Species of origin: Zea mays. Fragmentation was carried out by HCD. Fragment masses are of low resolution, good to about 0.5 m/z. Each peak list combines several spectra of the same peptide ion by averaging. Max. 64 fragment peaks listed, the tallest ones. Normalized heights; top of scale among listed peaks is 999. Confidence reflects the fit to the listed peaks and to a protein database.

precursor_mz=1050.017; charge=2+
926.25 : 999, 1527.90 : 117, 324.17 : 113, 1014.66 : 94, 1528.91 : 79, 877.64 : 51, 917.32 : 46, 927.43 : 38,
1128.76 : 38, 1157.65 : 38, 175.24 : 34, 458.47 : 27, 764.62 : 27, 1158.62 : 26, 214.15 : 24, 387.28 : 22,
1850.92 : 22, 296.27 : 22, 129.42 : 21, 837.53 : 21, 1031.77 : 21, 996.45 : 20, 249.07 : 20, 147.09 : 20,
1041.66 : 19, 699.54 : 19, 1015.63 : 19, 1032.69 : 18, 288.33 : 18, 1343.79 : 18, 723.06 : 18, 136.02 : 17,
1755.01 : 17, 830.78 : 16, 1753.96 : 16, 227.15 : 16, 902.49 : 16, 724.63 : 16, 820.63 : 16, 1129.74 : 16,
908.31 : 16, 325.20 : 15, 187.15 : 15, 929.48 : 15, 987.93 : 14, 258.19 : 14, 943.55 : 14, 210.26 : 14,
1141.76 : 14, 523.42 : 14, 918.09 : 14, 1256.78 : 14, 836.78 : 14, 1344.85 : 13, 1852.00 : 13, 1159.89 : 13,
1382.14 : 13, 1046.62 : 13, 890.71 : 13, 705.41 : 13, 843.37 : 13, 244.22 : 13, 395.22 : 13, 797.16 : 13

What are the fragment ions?
y1 +R at 175.24, y3 +VI at 387.28, y4 +A at 458.47, y9 at 1014.66, y10 +N at 1128.76, y14 at 1527.90, y14^2 at 764.62, y16^2 +PE at 877.64, y17 +P at 1850.92, y17^2 at 926.25, b2 +TM(+15.99) at 249.07, y9 isotope at 1015.63, y10 isotope at 1129.74, y17 isotope at 1852.00

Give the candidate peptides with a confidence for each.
{"TM(+15.99)PPEPSSQNPSMQIAVIR": "99%"}

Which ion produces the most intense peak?
The ion y17^2 accounts for m/z 926.25: the last 17 residues (PPEPSSQNPSMQIAVIR), charge 2+.

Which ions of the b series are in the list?
b2.

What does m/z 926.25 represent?
That peak, m/z 926.25, is y17^2: the last 17 residues (PPEPSSQNPSMQIAVIR), charge 2+.

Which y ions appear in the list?
y1, y3, y4, y9, y10, y14, y16 and y17.